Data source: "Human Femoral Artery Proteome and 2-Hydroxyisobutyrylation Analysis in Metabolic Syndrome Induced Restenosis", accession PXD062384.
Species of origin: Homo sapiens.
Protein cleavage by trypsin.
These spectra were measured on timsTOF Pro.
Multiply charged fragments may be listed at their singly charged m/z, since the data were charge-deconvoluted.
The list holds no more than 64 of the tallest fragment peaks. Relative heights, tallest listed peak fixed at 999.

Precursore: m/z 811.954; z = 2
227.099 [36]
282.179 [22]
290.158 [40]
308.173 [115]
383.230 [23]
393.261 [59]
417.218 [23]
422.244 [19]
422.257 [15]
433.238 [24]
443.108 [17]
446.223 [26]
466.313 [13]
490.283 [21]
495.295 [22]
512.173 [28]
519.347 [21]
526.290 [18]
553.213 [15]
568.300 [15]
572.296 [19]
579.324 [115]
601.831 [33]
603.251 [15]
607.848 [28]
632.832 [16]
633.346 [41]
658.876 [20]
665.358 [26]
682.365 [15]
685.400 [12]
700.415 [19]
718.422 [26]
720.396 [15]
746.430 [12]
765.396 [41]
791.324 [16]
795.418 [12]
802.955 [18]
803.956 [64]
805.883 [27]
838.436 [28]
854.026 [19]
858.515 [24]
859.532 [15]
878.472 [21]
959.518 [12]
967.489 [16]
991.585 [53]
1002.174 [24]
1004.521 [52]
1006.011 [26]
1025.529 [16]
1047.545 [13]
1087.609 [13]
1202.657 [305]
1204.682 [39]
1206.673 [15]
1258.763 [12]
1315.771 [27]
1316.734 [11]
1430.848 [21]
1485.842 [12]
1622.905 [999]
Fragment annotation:
579.324  y5
765.396  y7 +GE
878.472  y8 +L
1202.657  y11 +PNL
601.831  y11^2
1485.842  y14 +GLI
308.173  b3 +HGL
858.515  b8
607.848  b12^2
290.158  b3-H2O
802.955  p-H2O^2
1622.905  p
495.295  PNLLG internal
Best match: HGLIPNLLGEGIYAR (0.99)
Modifications: none
Monoisotopic mass: 1621.8940 Da
Species: Homo sapiens
Measured neutral mass: 1621.893 Da
Residues whose order the peaks leave open: G2-L3, P5-L7, G9-E10, G11-I12, Y13-R15